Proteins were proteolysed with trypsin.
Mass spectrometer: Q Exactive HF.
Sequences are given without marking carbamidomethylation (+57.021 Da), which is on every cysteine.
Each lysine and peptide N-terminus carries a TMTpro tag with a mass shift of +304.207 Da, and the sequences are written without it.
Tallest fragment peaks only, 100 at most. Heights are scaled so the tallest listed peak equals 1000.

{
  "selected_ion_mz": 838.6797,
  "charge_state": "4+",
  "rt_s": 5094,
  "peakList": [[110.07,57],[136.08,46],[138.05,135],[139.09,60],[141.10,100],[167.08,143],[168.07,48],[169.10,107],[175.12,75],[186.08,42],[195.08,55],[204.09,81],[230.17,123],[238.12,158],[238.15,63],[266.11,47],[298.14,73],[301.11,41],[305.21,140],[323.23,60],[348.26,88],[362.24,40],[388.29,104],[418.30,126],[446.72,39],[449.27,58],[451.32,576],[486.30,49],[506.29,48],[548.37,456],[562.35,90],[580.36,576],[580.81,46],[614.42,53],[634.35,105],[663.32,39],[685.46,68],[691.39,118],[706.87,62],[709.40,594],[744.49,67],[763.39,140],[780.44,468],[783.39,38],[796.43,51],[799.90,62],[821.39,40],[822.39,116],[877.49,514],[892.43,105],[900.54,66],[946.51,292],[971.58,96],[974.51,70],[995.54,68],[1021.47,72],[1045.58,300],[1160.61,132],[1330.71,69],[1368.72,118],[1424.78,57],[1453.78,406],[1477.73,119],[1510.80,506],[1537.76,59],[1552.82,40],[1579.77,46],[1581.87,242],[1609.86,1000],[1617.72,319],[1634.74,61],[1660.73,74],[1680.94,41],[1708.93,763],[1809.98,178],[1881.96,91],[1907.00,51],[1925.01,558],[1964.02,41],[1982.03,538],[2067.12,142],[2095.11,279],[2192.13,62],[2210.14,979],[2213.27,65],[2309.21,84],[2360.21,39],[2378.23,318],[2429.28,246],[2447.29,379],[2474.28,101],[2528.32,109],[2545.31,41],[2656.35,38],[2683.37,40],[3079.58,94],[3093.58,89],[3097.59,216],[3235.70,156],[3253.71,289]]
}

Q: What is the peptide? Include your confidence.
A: GSGQEEEKGVVTNGLDVS(ph)PAEEK
Estimated probability: 0.99
Next best: none

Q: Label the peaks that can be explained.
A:
- int PA-CO, 141.10
- int PA, 169.10
- int PAE, 298.14
- tag ion, 305.21
- b(1), 362.24
- b(2), 449.27
- y(1), 451.32
- b(3), 506.29
- y(2)-H2O, 562.35
- y(2), 580.36
- y(8)-H3PO4^2, 580.81
- b(4), 634.35
- y(3)-H2O, 691.39
- y(3), 709.40
- b(5), 763.39
- y(4), 780.44
- b(10)-H2O^2, 796.43
- y(12)^2, 822.39
- y(5), 877.49
- b(6), 892.43
- y(6)-H3PO4, 946.51
- b(7), 1021.47
- y(7)-H3PO4, 1045.58
- y(8)-H3PO4, 1160.61
- y(10)-H3PO4, 1330.71
- b(8), 1453.78
- b(9), 1510.80
- a(10), 1581.87
- b(10), 1609.86
- a(11), 1680.94
- b(11), 1708.93
- b(12), 1809.98
- b(13)-NH3, 1907.00
- b(14)-NH3, 1964.02
- b(16)-NH3, 2192.13
- b(19)-H3PO4, 2474.28